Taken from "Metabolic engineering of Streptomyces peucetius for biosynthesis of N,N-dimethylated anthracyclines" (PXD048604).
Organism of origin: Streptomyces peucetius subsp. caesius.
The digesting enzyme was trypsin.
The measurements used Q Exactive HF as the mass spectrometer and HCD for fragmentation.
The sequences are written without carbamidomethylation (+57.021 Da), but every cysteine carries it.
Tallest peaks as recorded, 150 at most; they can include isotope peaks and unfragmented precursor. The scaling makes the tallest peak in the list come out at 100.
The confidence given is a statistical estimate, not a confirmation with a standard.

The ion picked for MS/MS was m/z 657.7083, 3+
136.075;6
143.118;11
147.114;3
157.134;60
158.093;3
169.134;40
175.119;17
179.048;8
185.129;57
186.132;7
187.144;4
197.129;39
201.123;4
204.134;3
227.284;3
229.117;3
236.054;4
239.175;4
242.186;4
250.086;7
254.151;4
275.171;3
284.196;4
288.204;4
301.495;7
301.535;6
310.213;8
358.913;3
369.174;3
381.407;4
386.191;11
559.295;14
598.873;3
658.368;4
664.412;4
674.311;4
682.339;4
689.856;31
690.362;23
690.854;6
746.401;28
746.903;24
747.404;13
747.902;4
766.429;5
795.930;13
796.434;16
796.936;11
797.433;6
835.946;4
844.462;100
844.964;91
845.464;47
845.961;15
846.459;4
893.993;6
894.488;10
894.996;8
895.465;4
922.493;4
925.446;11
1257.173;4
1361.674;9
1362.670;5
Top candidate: AIVPVLPTREEFPYAIR
Assignment confidence: 99%
Modifications: none
Molecular formula: C93H147N23O24
Error: +2.1 ppm
Matched intensity: 82%
Bond coverage: 9 of 16
Organism: Streptomyces peucetius
Residues whose order the peaks leave open: A1-I2, P7-E10, F12-A15
Annotation: 136.075 immonium Y; 157.134 a2; 158.093 y1-17; 169.134 int VP-28; 175.119 y1; 185.129 b2; 186.132 b2 13C; 197.129 int VP; 284.196 b3; 288.204 y2; 310.213 int IVP; 664.412 int PVLPTR; 689.856 y11^2+; 690.362 y11^2+ 13C; 746.401 y12^2+; 746.903 y12^2+ 13C; 747.404 y12^2+ 13C2; 747.902 y12^2+ 13C3; 766.429 y6; 795.930 y13^2+; 796.434 y13^2+ 13C; 796.936 y13^2+ 13C2; 797.433 y13^2+ 13C3; 835.946 y14-17^2+; 844.462 y14^2+; 844.964 y14^2+ 13C; 845.464 y14^2+ 13C2; 845.961 y14^2+ 13C3; 893.993 y15^2+; 894.488 y15^2+ 13C; 894.996 y15^2+ 13C2; 895.465 y7; 1361.674 y11-17; 1362.670 y11-17 13C